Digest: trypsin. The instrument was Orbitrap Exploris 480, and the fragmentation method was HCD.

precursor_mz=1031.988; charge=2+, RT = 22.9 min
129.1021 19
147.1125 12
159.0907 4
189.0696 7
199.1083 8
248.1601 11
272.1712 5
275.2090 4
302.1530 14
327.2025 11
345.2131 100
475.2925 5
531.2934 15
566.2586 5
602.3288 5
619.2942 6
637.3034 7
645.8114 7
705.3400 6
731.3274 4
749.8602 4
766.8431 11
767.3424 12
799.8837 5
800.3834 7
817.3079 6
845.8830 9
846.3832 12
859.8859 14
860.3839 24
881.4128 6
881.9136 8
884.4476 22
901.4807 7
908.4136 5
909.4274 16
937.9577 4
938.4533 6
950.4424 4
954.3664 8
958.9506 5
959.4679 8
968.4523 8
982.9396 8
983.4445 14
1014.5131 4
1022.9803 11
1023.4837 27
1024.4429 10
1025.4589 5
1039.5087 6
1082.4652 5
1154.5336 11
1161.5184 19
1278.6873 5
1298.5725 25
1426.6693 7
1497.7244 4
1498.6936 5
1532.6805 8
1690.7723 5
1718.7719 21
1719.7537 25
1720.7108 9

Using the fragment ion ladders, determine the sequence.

At charge 2+, a precursor m/z of 1031.988 gives a neutral mass of 2061.961 Da.

y-ion ladder, read starting at the C-terminus, from H2O plus a proton (19.018):
y1 147.1125: +128.0947 = K
y2 248.1601: +101.0476 = T
y3 345.2131: +97.0530 = P
y4 531.2934: +186.0803 = W
y5 602.3288: +71.0354 = A
y6 705.3400: +103.0112 = C
y8 909.4274: +204.0874 = a mass that would fit F + G
y9 1024.4429: +115.0155 = D
y10 1161.5184: +137.0755 = H
y11 1298.5725: +137.0541 = H
y12 1426.6693: +128.0968 = K
y13 1497.7244: +71.0551 = A
Last y -> MH+ (whole peptide): 565.24 = a gap (residues unknown)

b series (read from the N-terminus; start 1.007, a proton):
b2 189.0696: +188.0623 = a mass that would fit G + M, or S + T
b3 302.1530: +113.0834 = L/I
b5 566.2586: +264.1056 = a mass that would fit T + Y
b6 637.3034: +71.0448 = A
b? 1039.5087: +402.2053 = a gap (residues unknown)
b? 1154.5336: +115.0249 = D
b? 1532.6805: +378.1469 = a gap (residues unknown)
b? 1718.7719: +186.0914 = W
Interval from the last b ion to the full peptide (MH+ less H2O): 326.19 = a gap (residues unknown)

These steps get as far as [gap 188.0623]L[gap 264.1056]AKHHD[gap 204.0874]CAWPTK, leaving the gaps open. Leu and Ile weigh the same, so both are written L.

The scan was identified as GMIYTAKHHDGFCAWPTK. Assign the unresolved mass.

- GM: calculated 188.062, observed 188.0623
- YT: calculated 264.111, observed 264.1056
- GF: calculated 204.090, observed 204.0874
The peptide's calculated mass is 2061.955 Da.

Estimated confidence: 0.99
Fragment assignments: 129.1021 y1-H2O+, 147.1125 y1+, 159.0907 Imm-W, 189.0696 b2+, 199.1083 internal-PT, 248.1601 y2+, 302.1530 b3+, 327.2025 y3-H2O+, 345.2131 y3+, 531.2934 y4+, 566.2586 b5+, 602.3288 y5+, 619.2942 b6-H2O+, 637.3034 b6+, 705.3400 y6+, 731.3274 b13++, 766.8431 b14++, 767.3424 b14++ iso1, 799.8837 y14++, 800.3834 y14++ iso1, 859.8859 b15++, 860.3839 b15++ iso1, 881.4128 y15++, 881.9136 y15++ iso1, 884.4476 b8-H2O+, 908.4136 b16++, 909.4274 y8+, 937.9577 y16++, 938.4533 y16++ iso1, 958.9506 b17++, 1022.9803 p-H2O++, 1023.4837 p-NH3++, 1024.4429 y9+, 1039.5087 b9+, 1154.5336 b10+, 1161.5184 y10+, 1298.5725 y11+, 1426.6693 y12+, 1497.7244 y13+, 1532.6805 b14+, 1690.7723 a15+, 1718.7719 b15+